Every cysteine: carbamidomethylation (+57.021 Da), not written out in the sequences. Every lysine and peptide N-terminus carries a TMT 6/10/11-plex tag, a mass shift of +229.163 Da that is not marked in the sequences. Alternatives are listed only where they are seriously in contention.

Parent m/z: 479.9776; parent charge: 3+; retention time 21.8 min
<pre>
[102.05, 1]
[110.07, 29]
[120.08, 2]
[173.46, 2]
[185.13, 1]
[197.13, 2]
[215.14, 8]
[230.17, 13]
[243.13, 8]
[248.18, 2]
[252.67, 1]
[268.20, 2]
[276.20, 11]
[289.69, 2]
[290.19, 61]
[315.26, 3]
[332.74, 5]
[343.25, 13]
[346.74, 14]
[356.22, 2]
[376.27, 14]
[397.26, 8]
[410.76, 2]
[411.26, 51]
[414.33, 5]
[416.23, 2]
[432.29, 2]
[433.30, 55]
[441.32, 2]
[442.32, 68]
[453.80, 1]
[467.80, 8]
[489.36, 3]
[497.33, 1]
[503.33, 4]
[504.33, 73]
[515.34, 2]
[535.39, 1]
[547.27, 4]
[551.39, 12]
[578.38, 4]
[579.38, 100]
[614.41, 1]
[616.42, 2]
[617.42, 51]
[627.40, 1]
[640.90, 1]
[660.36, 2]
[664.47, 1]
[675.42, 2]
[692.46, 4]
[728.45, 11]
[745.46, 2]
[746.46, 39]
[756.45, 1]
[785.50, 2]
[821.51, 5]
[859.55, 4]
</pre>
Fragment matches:
y1 +K	376.27
y2 +G	433.30
y3 +A	504.33
y3^2+	252.67
y4 +L	617.42
y5 +E	746.46
y6 +I	859.55
b1 +L	343.25
b2 +V	442.32
b3 +H	579.38
b3^2+	290.19
b4 +I	692.46
b4^2+	346.74
b5 +E	821.51
b5^2+	411.26
b6^2+ +L	467.80
y5-18	728.45
a1	315.26
a2	414.33
a3	551.39
a4	664.47
internal LA	185.13
internal IE-28	215.14
internal IE	243.13
internal IEL	356.22
imm. E	102.05
imm. H	110.07
whole tag	230.17
Leading candidate: LVHIELAGK [confident]
Elemental formula: C61[13C]8H118N14[15N]2O16; Precursor error: -0.8 ppm; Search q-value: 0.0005; Protein: Bacteriophage T5 Orf172 DNA-binding domain-containing protein (CTHT_0068700, G0SH50); Species: Chaetomium thermophilum; Measured neutral mass: 1436.911 Da

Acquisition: The sample was taken from Thermochaetoides thermophila. Sample details: strain: CGMCC 3.17990; material: mycelium; medium: CCM medium; time: 3 days growth; temperature: 30, 50 and 55 °C mixed in one TMT set; fraction: 16. Proteolysis was carried out with trypsin. Fragmentation by HCD; spectra measured on Q Exactive Plus.